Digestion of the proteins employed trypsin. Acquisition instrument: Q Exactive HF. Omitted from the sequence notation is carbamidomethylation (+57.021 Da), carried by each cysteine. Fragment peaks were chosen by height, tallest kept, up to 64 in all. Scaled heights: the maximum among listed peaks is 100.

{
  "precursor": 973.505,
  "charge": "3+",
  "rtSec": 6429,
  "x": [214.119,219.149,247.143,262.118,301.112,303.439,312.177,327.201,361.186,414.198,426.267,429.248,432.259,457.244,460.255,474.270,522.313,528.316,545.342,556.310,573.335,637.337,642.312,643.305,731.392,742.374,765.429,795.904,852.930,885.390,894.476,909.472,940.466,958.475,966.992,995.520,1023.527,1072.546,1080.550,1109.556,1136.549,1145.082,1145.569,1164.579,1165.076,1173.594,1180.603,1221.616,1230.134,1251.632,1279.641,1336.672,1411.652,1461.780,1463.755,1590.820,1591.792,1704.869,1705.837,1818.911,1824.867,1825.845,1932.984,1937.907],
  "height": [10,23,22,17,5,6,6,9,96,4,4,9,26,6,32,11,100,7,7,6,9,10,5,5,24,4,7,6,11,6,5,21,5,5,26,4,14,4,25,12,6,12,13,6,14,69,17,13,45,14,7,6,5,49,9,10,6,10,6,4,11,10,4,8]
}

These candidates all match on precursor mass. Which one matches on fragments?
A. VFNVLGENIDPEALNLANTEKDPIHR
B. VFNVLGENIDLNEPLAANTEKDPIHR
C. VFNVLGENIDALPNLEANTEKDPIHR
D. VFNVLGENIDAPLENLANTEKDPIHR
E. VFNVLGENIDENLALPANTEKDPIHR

B fits best.

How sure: near certain, 99%
Fragment annotation: 214.119 [int NV]; 219.149 [a2]; 247.143 [b2]; 262.118 [int FN]; 301.112 [int GEN]; 312.177 [y2]; 327.201 [int NVL]; 361.186 [b3]; 414.198 [int LGEN]; 432.259 [a4]; 460.255 [b4]; 474.270 [int FNVL]; 522.313 [y4]; 545.342 [a5]; 556.310 [b5-NH3]; 573.335 [b5]; 637.337 [y5]; 731.392 [y13++]; 742.374 [b7-NH3]; 765.429 [y6]; 795.904 [y14++]; 852.930 [y15++]; 894.476 [y7]; 909.472 [y16++]; 958.475 [y17-NH3++]; 966.992 [y17++]; 995.520 [y8]; 1023.527 [y18++]; 1080.550 [y19++]; 1109.556 [y9]; 1136.549 [y20-NH3++]; 1145.082 [y20++]; 1164.579 [y21-H2O++]; 1165.076 [y21-NH3++]; 1173.594 [y21++]; 1180.603 [y10]; 1221.616 [y22-NH3++]; 1230.134 [y22++]; 1251.632 [y11]; 1279.641 [y23++]; 1336.672 [y24++]; 1461.780 [y13]; 1590.820 [y14]; 1704.869 [y15]; 1932.984 [y17]